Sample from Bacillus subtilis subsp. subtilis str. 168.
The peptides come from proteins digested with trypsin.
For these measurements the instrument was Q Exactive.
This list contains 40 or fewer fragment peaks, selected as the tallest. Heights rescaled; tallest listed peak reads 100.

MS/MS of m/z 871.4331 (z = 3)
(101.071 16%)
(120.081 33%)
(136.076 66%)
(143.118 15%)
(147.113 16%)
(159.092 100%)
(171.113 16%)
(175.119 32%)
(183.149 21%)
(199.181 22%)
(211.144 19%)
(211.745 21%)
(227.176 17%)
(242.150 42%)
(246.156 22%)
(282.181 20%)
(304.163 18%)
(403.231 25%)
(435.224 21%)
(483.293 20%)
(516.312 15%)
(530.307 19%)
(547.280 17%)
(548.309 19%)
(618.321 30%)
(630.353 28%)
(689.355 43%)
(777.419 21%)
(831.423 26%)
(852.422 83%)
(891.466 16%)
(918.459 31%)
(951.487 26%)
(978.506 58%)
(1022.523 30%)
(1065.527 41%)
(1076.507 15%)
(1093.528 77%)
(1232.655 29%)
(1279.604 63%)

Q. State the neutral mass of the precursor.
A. It is 2611.277 Da, since (m/z − 1.00728) × 3 gives that value.

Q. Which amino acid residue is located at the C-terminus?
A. Residue: arginine (R).

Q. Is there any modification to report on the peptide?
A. No modification to report.

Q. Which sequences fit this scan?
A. LSSFLITANGSEIWDSNFNLVER, 0.90

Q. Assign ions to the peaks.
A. [(120.081, "imm(F)"), (159.092, "imm(W)"), (175.119, "y1+"), (199.181, "internal-LI-CO"), (227.176, "internal-LI"), (304.163, "y2+"), (403.231, "y3+"), (435.224, "b4+"), (516.312, "y4+"), (530.307, "b5-H2O+"), (548.309, "b5+"), (630.353, "y5+"), (777.419, "y6+"), (891.466, "y7+"), (978.506, "y8+"), (1076.507, "y9-NH3+"), (1093.528, "y9+"), (1279.604, "y10+")]

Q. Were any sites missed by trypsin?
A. No missed cleavages.

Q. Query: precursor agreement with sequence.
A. The deviation from the calculated m/z of 871.4379 is -5.5 ppm.